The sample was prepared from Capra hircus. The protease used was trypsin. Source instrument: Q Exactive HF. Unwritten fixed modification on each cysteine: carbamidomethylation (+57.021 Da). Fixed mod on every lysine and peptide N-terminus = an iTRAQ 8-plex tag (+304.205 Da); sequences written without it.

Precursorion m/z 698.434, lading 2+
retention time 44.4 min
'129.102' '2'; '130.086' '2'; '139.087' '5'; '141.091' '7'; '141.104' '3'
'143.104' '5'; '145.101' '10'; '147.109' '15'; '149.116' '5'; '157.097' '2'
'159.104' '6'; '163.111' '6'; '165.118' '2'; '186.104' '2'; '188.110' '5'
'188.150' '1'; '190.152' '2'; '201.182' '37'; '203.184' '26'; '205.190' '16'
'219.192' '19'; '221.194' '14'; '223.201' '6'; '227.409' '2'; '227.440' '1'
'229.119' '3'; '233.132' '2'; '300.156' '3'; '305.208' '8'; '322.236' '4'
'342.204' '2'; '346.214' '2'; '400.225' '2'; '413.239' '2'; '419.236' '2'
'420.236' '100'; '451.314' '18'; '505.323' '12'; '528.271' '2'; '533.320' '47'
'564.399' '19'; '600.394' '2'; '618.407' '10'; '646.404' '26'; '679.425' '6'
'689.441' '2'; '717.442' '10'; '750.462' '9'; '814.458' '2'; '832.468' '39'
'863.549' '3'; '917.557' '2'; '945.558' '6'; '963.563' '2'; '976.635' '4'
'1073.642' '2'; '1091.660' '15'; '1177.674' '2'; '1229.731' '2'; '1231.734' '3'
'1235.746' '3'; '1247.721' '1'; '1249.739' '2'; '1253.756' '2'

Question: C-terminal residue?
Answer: Lysine, written K.

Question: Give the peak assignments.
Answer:
DL internal	229.119
IAD internal	300.156
LIAD internal	413.239
b1	420.236
y1	451.314
a2	505.323
b2	533.320
y2	564.399
a3	618.407
b3	646.404
y3	679.425
b4	717.442
y4	750.462
b5-H2O	814.458
b5	832.468
y5	863.549
a6	917.557
b6	945.558
y6	976.635

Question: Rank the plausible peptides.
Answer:
1. DLIADLK [fairly high]

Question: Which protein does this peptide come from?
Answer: Annexin (A0A8C2RM88), residues 147 to 153 (not unique: other genes encoding it, 4).

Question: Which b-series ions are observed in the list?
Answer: b1, b2, b3, b4, b5 and b6.

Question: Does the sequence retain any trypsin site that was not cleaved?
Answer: No, none.